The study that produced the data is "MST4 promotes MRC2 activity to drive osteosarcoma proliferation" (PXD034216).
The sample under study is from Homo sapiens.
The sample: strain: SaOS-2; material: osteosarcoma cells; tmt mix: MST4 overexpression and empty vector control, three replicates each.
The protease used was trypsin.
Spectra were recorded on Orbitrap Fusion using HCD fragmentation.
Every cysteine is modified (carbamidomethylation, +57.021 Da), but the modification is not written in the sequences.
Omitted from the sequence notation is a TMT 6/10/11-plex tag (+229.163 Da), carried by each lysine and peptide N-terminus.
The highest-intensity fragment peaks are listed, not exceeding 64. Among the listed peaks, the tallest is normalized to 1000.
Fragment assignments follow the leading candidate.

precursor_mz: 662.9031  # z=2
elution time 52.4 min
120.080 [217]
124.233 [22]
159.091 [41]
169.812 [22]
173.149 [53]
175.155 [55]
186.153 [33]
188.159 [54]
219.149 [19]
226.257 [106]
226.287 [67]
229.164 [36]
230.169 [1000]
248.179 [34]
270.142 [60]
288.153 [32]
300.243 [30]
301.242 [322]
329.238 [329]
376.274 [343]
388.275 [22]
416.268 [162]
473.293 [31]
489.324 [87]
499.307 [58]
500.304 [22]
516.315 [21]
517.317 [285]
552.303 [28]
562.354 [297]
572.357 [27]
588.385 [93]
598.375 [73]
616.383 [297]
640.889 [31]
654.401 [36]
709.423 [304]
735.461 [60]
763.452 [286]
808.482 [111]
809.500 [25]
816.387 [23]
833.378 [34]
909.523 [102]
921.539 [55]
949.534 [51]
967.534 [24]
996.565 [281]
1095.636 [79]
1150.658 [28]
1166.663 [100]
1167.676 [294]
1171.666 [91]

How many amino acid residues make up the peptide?
A total of 7 residues.

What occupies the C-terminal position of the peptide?
The residue is lysine (K).

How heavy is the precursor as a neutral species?
1323.792 Da; that is (m/z − 1.00728) times 2.

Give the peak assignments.
376.274 y1+, 562.354 y2+, 709.423 y3+, 808.482 y4+, 996.565 y6+, 329.238 b1+, 416.268 b2+, 517.317 b3+, 616.383 b4+, 763.452 b5+, 949.534 b6+, 499.307 b3-H2O+, 598.375 b4-H2O+, 301.242 a1+, 388.275 a2+, 489.324 a3+, 588.385 a4+, 735.461 a5+, 921.539 a6+, 270.142 int(STV-H2O), 288.153 int(STV), 120.080 F immonium, 159.091 W immonium, 230.169 whole tag

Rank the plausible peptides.
  VSTVFWK (99%)